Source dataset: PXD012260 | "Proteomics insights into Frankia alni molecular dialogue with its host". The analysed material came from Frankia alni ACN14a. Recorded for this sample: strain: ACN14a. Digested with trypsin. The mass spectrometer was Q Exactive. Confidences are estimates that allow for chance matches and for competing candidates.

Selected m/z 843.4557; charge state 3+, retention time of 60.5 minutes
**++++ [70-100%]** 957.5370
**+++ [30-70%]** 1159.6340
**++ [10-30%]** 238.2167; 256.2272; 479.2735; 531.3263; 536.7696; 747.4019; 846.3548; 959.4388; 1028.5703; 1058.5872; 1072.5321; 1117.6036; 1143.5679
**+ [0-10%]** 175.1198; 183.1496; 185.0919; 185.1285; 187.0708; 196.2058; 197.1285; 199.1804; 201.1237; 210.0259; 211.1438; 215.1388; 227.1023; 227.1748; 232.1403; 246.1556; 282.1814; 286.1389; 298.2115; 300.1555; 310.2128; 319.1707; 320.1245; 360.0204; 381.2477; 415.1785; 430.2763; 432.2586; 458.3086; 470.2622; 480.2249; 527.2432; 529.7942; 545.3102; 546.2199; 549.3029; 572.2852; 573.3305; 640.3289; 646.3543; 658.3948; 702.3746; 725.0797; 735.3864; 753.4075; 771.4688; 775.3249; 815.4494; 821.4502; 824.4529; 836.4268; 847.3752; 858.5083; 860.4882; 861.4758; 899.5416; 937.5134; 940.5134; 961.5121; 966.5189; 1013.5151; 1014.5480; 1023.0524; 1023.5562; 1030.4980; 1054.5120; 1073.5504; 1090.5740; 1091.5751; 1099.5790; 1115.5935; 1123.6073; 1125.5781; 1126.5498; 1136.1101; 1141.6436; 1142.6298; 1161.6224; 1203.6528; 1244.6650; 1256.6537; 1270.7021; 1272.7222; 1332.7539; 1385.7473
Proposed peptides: {"FGDPETQAILALLTTPLTDVLSGR": "99%"}
Modifications: none | Mass error: -3.2 ppm | Explained intensity: 55% | Bonds covered: 19 of 23 | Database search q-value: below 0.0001 | Source protein: Phosphoribosylamine--glycine ligase (purD, Q0RBA0) | Protein positions: 284-307 | Taxon: Frankia alni | Neutral mass: 2527.345 Da
Assignments: 175.1198 = y1; 183.1496 = internal PL-CO; 185.1285 = internal AI; 197.1285 = internal LT-H2O; 199.1804 = internal IL-CO; 201.1237 = internal LS; 211.1438 = internal PL; 215.1388 = internal LT; 227.1023 = internal PE; 227.1748 = internal IL; 232.1403 = y2; 298.2115 = internal AIL; 300.1555 = internal TTP; 319.1707 = y3; 320.1245 = b3; 432.2586 = y4; 470.2622 = y9-H2O^2+; 479.2735 = y9^2+; 527.2432 = internal PETQA; 529.7942 = y10^2+; 531.3263 = y5; 546.2199 = b5; 640.3289 = internal PETQAI; 646.3543 = y6; 747.4019 = y7; 775.3249 = b7; 846.3548 = b8; 860.4882 = y8; 940.5134 = y9-NH3; 957.5370 = y9; 959.4388 = b9; 1054.5120 = b10-H2O; 1058.5872 = y10; 1072.5321 = b10; 1126.5498 = b11-NH3; 1143.5679 = b11; 1159.6340 = y11; 1256.6537 = b12; 1272.7222 = y12